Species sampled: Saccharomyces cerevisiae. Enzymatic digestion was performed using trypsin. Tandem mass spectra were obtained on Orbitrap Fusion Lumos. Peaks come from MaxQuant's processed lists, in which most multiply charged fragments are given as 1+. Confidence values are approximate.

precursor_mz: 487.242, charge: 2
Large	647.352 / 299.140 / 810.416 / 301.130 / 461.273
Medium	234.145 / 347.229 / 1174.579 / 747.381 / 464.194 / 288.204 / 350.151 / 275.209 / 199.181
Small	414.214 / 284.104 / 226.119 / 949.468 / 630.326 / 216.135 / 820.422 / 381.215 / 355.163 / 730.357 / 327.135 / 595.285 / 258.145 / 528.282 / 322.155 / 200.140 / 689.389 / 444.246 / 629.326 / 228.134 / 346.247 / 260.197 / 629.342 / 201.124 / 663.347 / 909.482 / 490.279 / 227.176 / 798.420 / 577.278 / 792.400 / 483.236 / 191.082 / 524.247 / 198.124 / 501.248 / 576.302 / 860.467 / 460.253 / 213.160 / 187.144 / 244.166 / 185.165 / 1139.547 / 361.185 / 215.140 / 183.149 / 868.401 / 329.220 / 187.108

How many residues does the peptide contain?
Peptide length = 7 residues.

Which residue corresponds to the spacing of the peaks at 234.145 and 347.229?
Here the gap is 113.084, a match for leucine or isoleucine (L/I) with its residue mass of 113.084.

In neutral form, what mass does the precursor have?
972.469 Da, from (m/z − 1.00728) × 2.

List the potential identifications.
YYWNLSK
Confidence: 99%
Close rivals: nothing close

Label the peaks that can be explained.
int(NL-CO)	200.140
int(LS)	201.124
y2-H2O	216.135
int(NL)	228.134
y2	234.145
a2	299.140
int(WN)	301.130
int(YW-CO)	322.155
b2	327.135
y3-H2O	329.220
y3	347.229
int(YW)	350.151
int(WNL)	414.214
y4-NH3	444.246
y4	461.273
int(YWN)	464.194
int(WNLS)	501.248
int(YWNL)	577.278
y5-H2O	629.342
y5-NH3	630.326
y5	647.352
y6-H2O	792.400
y6	810.416

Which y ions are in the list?
y2, y3, y4, y5 and y6.

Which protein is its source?
Carboxypeptidase S (CPS1, P27614), residues 522 to 528.

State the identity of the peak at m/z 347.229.
The peak at m/z 347.229 is assigned to y3, which represents the last 3 residues (LSK), charge 1+.

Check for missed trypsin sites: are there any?
No missed cleavages.